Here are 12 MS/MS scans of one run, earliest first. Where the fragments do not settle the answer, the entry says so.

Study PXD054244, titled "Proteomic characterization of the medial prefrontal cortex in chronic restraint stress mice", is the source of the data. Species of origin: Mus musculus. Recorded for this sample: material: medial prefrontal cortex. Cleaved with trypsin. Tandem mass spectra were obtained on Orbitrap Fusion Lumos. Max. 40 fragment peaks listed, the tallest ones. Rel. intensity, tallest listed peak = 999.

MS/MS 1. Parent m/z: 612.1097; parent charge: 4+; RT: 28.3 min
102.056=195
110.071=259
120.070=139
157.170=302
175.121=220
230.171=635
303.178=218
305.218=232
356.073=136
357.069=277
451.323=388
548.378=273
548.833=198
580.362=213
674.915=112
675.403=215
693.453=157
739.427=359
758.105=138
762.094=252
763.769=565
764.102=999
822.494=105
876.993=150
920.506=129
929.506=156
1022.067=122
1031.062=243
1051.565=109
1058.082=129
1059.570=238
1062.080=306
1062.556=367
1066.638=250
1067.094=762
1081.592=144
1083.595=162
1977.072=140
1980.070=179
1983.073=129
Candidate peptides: {"[TMTpro]-K[TMTpro]EETLREEELEK[TMTpro]": 0.90}
Modifications: a TMTpro tag on the N-terminus, a TMTpro tag on K1 and a TMTpro tag on K12; Theoretical neutral mass: 2444.3944 Da; Mass error: +6.2 ppm; Bond coverage: 5 of 11; Organism: Mus musculus
Explained peaks:
imm E	102.056
intact tag	305.218
y1	451.323
b4++	548.833
y2	580.362
b6-NH3++	674.915
y3	693.453
b7-NH3++	739.427
y4	822.494
b9++	876.993

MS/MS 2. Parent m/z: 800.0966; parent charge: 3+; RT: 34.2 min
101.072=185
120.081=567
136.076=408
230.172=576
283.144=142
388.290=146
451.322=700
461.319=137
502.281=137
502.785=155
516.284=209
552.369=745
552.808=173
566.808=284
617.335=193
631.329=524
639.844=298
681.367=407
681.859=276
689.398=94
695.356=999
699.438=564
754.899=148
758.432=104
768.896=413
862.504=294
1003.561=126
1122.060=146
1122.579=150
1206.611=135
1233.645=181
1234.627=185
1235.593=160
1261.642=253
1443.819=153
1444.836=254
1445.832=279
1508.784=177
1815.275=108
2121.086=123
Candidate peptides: {"[TMTpro]-RANQQETEQFYFTK[TMTpro]": 0.99}
Modifications: a TMTpro tag on the N-terminus and a TMTpro tag on K14; Theoretical neutral mass: 2397.2574 Da; Mass error: +4.4 ppm; Bond coverage: 9 of 13; Organism: Mus musculus
Explained peaks:
imm Q	101.072
imm F	120.081
imm Y	136.076
y1	451.322
b1	461.319
b6++	516.284
y2	552.369
b7++	566.808
b8++	631.329
b9++	695.356
y3	699.438
b10++	768.896
y4	862.504
b8	1261.642

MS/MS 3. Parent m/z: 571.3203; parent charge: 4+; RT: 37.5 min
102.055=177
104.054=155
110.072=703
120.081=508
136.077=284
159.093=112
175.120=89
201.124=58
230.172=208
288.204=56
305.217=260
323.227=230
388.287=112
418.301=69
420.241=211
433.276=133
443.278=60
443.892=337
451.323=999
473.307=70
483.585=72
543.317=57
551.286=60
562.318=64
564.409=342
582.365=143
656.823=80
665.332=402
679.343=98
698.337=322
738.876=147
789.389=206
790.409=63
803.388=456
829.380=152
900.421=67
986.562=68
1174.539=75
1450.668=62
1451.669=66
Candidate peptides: {"[TMTpro]-DMQLHREDFEIIK[TMTpro]": 0.99}
Modifications: a TMTpro tag on the N-terminus and a TMTpro tag on K13; Theoretical neutral mass: 2281.2386 Da; Mass error: +5.9 ppm; Bond coverage: 8 of 12; Organism: Mus musculus
Explained peaks:
imm E	102.055
imm M	104.054
imm H	110.072
imm F	120.081
intact tag	305.217
b1	420.241
b8+++	443.892
y1	451.323
b2	551.286
y2	564.409
b8-NH3++	656.823
b8++	665.332
b3	679.343
b9++	738.876
b10++	803.388

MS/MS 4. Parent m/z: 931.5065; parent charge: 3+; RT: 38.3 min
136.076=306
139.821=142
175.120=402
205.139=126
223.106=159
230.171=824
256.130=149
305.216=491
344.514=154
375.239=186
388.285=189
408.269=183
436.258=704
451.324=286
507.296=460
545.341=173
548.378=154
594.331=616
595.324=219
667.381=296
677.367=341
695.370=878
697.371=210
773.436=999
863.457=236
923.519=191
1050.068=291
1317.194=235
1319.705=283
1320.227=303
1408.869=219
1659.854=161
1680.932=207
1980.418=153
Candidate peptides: {"[TMTpro]-MASTPASYGNTTTK[TMTpro]PMGLLSR": 0.90}
Modifications: a TMTpro tag on the N-terminus and a TMTpro tag on K14; Theoretical neutral mass: 2791.4858 Da; Mass error: +4.3 ppm; Bond coverage: 9 of 20; Organism: Mus musculus
Explained peaks:
imm Y	136.076
y1	175.120
PAS internal	256.130
intact tag	305.216
y3	375.239
a1	408.269
b1	436.258
b2	507.296
y5	545.341
b3	594.331
a4	667.381
b4-H2O	677.367
b4	695.370
y7	773.436
b6	863.457
b15-H2O++	1050.068

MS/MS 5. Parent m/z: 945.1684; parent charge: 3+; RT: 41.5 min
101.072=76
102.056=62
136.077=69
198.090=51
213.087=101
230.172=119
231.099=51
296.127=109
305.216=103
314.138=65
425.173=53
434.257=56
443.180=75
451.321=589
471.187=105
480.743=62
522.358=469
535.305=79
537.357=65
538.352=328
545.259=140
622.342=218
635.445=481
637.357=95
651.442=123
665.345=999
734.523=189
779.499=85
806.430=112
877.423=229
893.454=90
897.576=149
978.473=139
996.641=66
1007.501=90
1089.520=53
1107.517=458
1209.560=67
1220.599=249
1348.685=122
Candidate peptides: {"[TMTpro]-ETSPSSNNSSEELSSTLQLSK[TMTpro]": 0.90}
Modifications: a TMTpro tag on the N-terminus and a TMTpro tag on K21; Theoretical neutral mass: 2832.4486 Da; Mass error: +12.3 ppm; Bond coverage: 10 of 20; Organism: Mus musculus
Explained peaks:
imm Q	101.072
imm E	102.056
intact tag	305.216
b1	434.257
y1	451.321
b2	535.305
y2	538.352
b3	622.342
y3	651.442
y4	779.499
b5	806.430
b6	893.454
b7	1007.501
Looks chimeric with: [TMTpro]-GSSEPDTEIQSGGGTEVYVLAK[TMTpro]/3 at m/z 944.83, with y2 522.358, y3 635.445, b4 665.345, b6 877.423, y5 897.576, b7 978.473, y6 996.641, b8 1107.517, b9 1220.599

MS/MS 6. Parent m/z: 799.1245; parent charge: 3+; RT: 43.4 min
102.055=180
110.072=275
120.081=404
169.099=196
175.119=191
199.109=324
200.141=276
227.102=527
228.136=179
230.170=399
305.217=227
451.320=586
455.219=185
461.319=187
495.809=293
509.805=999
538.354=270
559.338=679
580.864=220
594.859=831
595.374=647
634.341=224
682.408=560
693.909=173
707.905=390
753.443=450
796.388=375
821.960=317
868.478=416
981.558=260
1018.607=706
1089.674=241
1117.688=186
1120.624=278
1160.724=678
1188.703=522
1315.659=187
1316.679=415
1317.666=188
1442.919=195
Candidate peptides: {"[TMTpro]-RPLFAEVAPELDASGSK[TMTpro]": 0.99}
Modifications: a TMTpro tag on the N-terminus and a TMTpro tag on K17; Theoretical neutral mass: 2394.3404 Da; Mass error: +4.7 ppm; Bond coverage: 11 of 16; Organism: Mus musculus
Explained peaks:
imm E	102.055
imm F	120.081
AP internal	169.099
PE-CO internal	199.109
PE internal	227.102
intact tag	305.217
y1	451.320
PELD internal	455.219
b1	461.319
b6++	509.805
y2	538.354
b7++	559.338
b8++	594.859
y3	595.374
y4	682.408
b10++	707.905
y5	753.443
b12++	821.960
y6	868.478
y7	981.558
b6	1018.607
a7	1089.674
b7	1117.688
b8	1188.703

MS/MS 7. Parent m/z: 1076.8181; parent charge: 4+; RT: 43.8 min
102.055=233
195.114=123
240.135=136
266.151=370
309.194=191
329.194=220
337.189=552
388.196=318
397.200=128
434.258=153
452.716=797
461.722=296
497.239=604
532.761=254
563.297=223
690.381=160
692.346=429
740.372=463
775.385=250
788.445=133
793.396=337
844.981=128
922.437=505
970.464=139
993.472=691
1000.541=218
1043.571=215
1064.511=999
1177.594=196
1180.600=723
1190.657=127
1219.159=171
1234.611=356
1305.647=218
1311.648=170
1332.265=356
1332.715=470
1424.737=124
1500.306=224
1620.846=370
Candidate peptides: {"[TMTpro]-EEETEAAIGAPPAAPEGPETK[TMTpro]PVLMPLTEGPGAEGPR": 0.99}
Modifications: a TMTpro tag on the N-terminus and a TMTpro tag on K21; Theoretical neutral mass: 4303.2179 Da; Mass error: +5.9 ppm; Bond coverage: 19 of 36; Organism: Mus musculus
Explained peaks:
imm E	102.055
PP internal	195.114
PAA internal	240.135
APP internal	266.151
y3	329.194
APPA internal	337.189
b1	434.258
b2	563.297
b3	692.346
y8	740.372
b4-H2O	775.385
b4	793.396
b5	922.437
y10	970.464
b6	993.472
y27+++	1000.541
b7	1064.511
b8	1177.594
y12	1180.600
y20++	1190.657
y21++	1219.159
b9	1234.611
b10	1305.647
y13	1311.648
y14	1424.737
y27++	1500.306
y16	1620.846

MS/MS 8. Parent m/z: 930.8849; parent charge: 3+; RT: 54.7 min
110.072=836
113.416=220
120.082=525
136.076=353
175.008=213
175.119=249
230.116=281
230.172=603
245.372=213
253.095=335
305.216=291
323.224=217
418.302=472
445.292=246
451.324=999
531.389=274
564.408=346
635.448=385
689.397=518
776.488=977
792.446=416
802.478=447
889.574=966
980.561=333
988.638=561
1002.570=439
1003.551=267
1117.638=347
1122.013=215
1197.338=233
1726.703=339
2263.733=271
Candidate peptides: {"[TMTpro]-LLTSGIVTQVFPLHDTEALK[TMTpro]": 0.99}
Modifications: a TMTpro tag on the N-terminus and a TMTpro tag on K20; Theoretical neutral mass: 2789.6188 Da; Mass error: +5.0 ppm; Bond coverage: 10 of 19; Organism: Mus musculus
Explained peaks:
imm H	110.072
imm F	120.082
TQ internal	230.116
HD internal	253.095
intact tag	305.216
b1	418.302
y1	451.324
b2	531.389
y2	564.408
y3	635.448
b5	776.488
b6	889.574
y6	980.561
b7	988.638
y7	1117.638

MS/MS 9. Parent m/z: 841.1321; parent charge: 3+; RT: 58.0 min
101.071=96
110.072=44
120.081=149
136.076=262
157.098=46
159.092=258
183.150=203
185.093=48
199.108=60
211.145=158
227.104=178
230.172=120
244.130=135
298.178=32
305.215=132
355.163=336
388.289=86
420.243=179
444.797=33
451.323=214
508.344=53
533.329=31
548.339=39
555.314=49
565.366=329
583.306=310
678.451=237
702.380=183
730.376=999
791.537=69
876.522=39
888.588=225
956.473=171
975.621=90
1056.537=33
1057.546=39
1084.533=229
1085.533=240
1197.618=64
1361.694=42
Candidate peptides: {"[TMTpro]-DYFPEQIYWSPLLNK[TMTpro]": 0.99}
Modifications: a TMTpro tag on the N-terminus and a TMTpro tag on K15; Theoretical neutral mass: 2520.3550 Da; Mass error: +7.7 ppm; Bond coverage: 12 of 14; Organism: Mus musculus
Explained peaks:
imm Q	101.071
imm F	120.081
imm Y	136.076
SP-CO internal	157.098
imm W	159.092
PL-CO internal	183.150
SP internal	185.093
PE-CO internal	199.108
PL internal	211.145
PE internal	227.104
SPL internal	298.178
intact tag	305.215
PEQ internal	355.163
b1	420.243
y5++	444.797
y1	451.323
y2-NH3	548.339
a2	555.314
y2	565.366
b2	583.306
y3	678.451
a3	702.380
b3	730.376
y4	791.537
y5	888.588
b5	956.473
y6	975.621
a6	1056.537
a6 iso1	1057.546
b6	1084.533
b6 iso1	1085.533
b7	1197.618

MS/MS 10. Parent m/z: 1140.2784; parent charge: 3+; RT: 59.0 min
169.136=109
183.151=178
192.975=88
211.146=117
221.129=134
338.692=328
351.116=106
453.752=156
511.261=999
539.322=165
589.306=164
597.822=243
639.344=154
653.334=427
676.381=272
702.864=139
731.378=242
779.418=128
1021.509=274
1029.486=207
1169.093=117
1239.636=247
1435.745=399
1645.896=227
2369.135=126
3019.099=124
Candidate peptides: {"[TMTpro]-YAHMVDVGQVGVNVPIPVPLPMFSFTGSR": 0.90}
Modifications: a TMTpro tag on the N-terminus; Theoretical neutral mass: 3417.7902 Da; Mass error: +6.8 ppm; Bond coverage: 12 of 28; Organism: Mus musculus
Explained peaks:
PI-CO internal	183.151
PI internal	211.146
b3++	338.692
b5++	453.752
b6++	511.261
b2	539.322
b8++	589.306
b9++	653.334
b3	676.381
b10++	702.864
b11++	731.378
b6	1021.509
y9	1029.486
y11	1239.636
y13	1435.745
y15	1645.896

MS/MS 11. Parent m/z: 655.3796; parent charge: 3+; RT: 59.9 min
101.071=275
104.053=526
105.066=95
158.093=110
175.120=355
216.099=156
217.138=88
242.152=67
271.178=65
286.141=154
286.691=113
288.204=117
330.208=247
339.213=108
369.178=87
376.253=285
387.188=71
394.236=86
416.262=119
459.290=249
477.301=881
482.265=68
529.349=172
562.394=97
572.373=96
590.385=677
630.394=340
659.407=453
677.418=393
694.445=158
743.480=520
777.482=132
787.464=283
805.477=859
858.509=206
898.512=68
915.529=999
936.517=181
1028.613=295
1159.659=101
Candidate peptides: {"[TMTpro]-ATLSQMLGDLTLQLR": 0.99}
Modifications: a TMTpro tag on the N-terminus; Theoretical neutral mass: 1963.1097 Da; Mass error: +3.7 ppm; Bond coverage: 14 of 14; Organism: Mus musculus
Explained peaks:
imm Q	101.071
imm M	104.053
y1-NH3	158.093
y1	175.120
SQ internal	216.099
LQ internal	242.152
y2-NH3	271.178
LGD internal	286.141
y2	288.204
b1	376.253
GDLT internal	387.188
y3	416.262
b2-H2O	459.290
b2	477.301
y4	529.349
a3	562.394
b3-H2O	572.373
b3	590.385
y5	630.394
b4-H2O	659.407
b4	677.418
y6	743.480
a5	777.482
b5-H2O	787.464
b5	805.477
y7	858.509
y8	915.529
b6	936.517
y9	1028.613
y10	1159.659

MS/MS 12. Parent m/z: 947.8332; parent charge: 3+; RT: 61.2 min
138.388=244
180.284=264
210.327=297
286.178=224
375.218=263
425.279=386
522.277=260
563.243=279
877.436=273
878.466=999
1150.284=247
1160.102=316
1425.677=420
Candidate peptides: {"[TMTpro]-IEMAELAQILPTEENFLLC[Carbamidomethyl]FR": 0.60, "other": 0.40}
Explained peaks:
b5	878.466
y11	1425.677